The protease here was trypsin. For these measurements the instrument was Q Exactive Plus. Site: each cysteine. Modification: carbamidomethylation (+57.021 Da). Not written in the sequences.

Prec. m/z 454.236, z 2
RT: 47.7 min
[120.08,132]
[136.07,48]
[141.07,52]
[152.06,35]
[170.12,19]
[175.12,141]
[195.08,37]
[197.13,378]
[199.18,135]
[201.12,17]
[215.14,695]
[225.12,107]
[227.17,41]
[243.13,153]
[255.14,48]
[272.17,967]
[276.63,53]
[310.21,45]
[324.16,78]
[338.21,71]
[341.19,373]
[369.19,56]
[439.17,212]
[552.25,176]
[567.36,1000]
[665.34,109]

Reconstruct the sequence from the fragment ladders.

For precursor m/z 454.236 and charge 2+: neutral mass 906.457 Da.

y fragments, read from the C-terminus, starting with one water and one proton (19.018):
y1 175.12: +156.10 = R
y2 272.17: +97.05 = P
y3 439.17: +167.00 = S(+79.97)
y4 552.25: +113.08 = L/I
y5 665.34: +113.09 = L/I
Last y ion to MH+: 242.12 = a mass that would fit E + L/I, or K + N

These steps get as far as [242.12 Da]LLS(+79.97)PR, leaving the gaps open. Leu and Ile weigh the same, so both are written L.

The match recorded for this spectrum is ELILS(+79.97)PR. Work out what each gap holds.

The gap of 242.12 is EL, calculated 242.127.
The peptide's calculated mass is 906.458 Da.

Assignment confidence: firm
Ions assigned:
* 175.12 = y1
* 199.18 = LI-28 internal
* 215.14 = a2
* 225.12 = b2-18
* 227.17 = LI internal
* 243.13 = b2
* 255.14 = y2-17
* 272.17 = y2
* 276.63 = y4^2
* 324.16 = y5-18^2
* 338.21 = b3-18
* 341.19 = y3-98
* 439.17 = y3
* 552.25 = y4
* 567.36 = y5-98
* 665.34 = y5